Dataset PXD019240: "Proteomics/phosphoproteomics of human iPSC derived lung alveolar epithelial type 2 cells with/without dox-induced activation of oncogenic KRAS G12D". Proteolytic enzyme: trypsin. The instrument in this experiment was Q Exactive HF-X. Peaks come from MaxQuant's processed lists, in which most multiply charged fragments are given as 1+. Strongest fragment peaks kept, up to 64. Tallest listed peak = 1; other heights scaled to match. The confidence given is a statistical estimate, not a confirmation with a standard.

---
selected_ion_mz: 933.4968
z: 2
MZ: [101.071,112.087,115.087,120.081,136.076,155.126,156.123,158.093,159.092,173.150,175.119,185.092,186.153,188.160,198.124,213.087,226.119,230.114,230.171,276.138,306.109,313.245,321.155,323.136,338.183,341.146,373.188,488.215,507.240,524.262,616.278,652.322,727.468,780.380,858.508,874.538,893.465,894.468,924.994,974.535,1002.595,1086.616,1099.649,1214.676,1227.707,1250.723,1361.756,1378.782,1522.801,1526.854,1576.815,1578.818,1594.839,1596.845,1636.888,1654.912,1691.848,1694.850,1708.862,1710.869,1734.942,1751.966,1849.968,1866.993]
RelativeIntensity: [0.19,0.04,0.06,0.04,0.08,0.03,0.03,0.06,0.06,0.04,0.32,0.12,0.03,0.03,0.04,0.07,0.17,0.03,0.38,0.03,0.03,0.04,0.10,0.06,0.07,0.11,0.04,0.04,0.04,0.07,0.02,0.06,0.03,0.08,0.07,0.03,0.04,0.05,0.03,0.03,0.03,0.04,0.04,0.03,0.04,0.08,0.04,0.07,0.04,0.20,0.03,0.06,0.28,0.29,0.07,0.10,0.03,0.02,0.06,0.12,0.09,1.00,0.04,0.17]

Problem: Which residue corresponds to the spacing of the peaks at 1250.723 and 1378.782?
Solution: They sit 128.059 apart, and that matches glutamine (Q) (residue mass 128.059).

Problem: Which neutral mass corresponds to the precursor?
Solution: Using (m/z − 1.00728) × 2, the mass is 1864.979 Da.

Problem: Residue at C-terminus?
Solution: It is arginine (R).

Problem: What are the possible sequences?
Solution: DPQFQK(tmt)LQQWYR
How sure: 0.99

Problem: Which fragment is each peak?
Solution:
- y1, 175.12
- y2, 338.18
- y3, 524.26
- y4, 652.32
- y5, 780.38
- y6, 893.47
- y7, 1250.72
- y8, 1378.78
- b2, 213.09
- b3, 341.15
- b4, 488.22
- b5, 616.28
- b7, 1086.62
- b8, 1214.68
- y1-17, 158.09
- y2-17, 321.16
- y3-17, 507.24
- y8-17, 1361.76
- y10-17, 1636.89
- b3-18, 323.14
- a2, 185.09
- int. PQF, 373.19
- int. QK(tmt)LQ, 727.47
- int. PQFQK(tmt), 858.51
- Imm-Q, 101.07
- Imm-R-17, 112.09
- Imm-F, 120.08
- Imm-Y, 136.08
- Imm-W, 159.09
- whole tag, 230.17